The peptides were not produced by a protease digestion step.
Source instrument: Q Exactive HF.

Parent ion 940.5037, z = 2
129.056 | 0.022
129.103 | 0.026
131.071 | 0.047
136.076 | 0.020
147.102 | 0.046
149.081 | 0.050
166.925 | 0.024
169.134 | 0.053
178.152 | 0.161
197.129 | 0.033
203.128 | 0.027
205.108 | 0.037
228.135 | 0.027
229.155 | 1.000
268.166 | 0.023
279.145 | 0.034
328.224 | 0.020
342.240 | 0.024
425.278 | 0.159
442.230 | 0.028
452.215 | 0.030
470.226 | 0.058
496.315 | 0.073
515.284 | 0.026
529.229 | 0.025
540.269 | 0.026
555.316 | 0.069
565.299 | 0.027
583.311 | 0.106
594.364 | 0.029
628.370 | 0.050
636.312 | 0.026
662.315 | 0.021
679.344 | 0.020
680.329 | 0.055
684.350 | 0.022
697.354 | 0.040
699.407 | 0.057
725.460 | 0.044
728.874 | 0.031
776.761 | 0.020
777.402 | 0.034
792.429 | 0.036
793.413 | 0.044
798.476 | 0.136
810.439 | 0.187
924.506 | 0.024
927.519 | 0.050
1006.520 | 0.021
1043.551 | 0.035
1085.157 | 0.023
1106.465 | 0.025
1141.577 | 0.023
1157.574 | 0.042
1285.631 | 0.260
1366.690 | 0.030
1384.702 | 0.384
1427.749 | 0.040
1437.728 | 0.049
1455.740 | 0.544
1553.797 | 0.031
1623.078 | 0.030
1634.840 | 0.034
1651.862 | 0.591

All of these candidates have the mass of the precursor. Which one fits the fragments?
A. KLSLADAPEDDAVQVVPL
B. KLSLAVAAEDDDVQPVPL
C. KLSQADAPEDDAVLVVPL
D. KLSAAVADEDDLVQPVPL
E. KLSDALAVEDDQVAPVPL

E, which is KLSDALAVEDDQVAPVPL. Matched fragment ions of the b and y series: 6 for A, 5 for B, 3 for C, 5 for D and 14 for E.

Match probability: 0.99
What each peak is: [(229.155, "y2"), (328.224, "y3"), (425.278, "y4"), (496.315, "y5"), (515.284, "b5"), (628.370, "b6"), (699.407, "b7"), (798.476, "b8"), (927.519, "b9"), (1157.574, "b11"), (1285.631, "b12"), (1384.702, "b13"), (1455.740, "b14"), (1651.862, "b16"), (1366.690, "b13-H2O"), (1437.728, "b14-H2O"), (1634.840, "b16-NH3"), (1427.749, "a14"), (169.134, "internal PV-CO"), (197.129, "internal PV"), (228.135, "internal QV"), (268.166, "internal VAP")]